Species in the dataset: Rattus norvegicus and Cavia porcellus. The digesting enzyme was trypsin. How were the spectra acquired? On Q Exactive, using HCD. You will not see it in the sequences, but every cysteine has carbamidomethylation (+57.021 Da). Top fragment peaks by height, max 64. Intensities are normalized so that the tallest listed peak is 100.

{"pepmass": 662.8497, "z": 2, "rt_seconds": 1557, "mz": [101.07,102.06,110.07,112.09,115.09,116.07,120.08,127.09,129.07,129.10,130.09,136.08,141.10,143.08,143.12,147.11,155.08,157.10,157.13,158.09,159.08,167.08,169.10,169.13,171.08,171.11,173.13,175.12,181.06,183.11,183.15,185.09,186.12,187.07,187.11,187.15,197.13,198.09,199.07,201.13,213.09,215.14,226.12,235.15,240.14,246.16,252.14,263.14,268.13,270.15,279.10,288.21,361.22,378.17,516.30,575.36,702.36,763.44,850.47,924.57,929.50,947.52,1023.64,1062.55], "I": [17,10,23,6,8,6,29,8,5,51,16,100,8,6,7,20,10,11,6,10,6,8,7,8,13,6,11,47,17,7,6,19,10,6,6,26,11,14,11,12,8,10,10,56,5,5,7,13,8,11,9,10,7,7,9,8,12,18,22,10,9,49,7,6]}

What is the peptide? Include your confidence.
VYDPSTSTLSVR - very strong, 99%

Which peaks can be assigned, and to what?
[(175.12, "y1"), (361.22, "y3"), (575.36, "y5"), (763.44, "y7"), (850.47, "y8"), (947.52, "y9"), (1062.55, "y10"), (263.14, "b2"), (378.17, "b3"), (158.09, "y1-17"), (235.15, "a2"), (112.09, "Imm-R-17"), (136.08, "Imm-Y")]